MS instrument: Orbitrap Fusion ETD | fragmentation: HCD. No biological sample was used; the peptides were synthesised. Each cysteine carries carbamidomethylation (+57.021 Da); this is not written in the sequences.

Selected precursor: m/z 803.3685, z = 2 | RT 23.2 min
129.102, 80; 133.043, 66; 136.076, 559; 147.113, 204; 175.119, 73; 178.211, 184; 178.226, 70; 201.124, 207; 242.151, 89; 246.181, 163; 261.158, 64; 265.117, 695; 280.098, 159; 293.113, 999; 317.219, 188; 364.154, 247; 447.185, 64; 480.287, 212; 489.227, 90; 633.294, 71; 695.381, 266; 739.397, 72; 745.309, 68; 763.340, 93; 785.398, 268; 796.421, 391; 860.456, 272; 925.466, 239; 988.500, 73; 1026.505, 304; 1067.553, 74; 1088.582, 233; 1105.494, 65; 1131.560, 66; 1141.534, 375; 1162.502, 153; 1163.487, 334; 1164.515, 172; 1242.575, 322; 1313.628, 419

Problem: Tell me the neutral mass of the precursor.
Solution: Result 1604.722 Da; calc: (m/z − 1.00728) × 2.

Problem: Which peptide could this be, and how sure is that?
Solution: YEATDTETGSAYAVK, high

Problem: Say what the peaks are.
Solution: 129.102 y_1-H2O, 136.076 Imm-Y, 147.113 y_1, 246.181 y_2, 265.117 a_2, 293.113 b_2, 317.219 y_3, 364.154 b_3, 447.185 b_4-H2O, 480.287 y_4, 695.381 y_7, 796.421 y_8, 925.466 y_9, 1026.505 y_10, 1141.534 y_11, 1242.575 y_12, 1313.628 y_13

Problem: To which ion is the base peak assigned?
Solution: m/z: 293.113 | Ion: b_2 | Description: the first 2 residues (YE), charge 1+

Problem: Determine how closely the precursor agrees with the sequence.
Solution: Error in ppm: +1.2 (calculated m/z 803.3676).